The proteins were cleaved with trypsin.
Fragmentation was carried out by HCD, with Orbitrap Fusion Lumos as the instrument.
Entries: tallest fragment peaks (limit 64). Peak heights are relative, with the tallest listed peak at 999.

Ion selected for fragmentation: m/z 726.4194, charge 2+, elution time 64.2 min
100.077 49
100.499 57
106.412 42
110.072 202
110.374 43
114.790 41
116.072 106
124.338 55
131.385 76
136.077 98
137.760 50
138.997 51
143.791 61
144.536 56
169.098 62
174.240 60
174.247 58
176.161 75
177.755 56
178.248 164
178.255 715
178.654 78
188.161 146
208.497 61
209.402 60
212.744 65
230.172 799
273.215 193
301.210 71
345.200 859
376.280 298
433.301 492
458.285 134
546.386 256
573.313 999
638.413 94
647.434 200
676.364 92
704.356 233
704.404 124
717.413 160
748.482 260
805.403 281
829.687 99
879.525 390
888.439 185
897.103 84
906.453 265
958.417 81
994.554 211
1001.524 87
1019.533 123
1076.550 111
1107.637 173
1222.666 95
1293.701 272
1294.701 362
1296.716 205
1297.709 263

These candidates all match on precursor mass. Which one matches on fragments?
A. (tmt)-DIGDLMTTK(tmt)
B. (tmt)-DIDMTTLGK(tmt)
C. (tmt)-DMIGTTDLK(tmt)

Chosen: B ((tmt)-DIDMTTLGK(tmt)).

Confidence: 0.99
Assigned peaks:
230.172,whole tag
345.200,b1
376.280,y1
433.301,y2
458.285,b2
546.386,y3
573.313,b3
647.434,y4
676.364,a4
704.356,b4
717.413,precursor-H2O 2+
748.482,y5
805.403,b5
879.525,y6
888.439,b6-H2O
906.453,b6
994.554,y7
1001.524,b7-H2O
1019.533,b7
1076.550,b8
1107.637,y8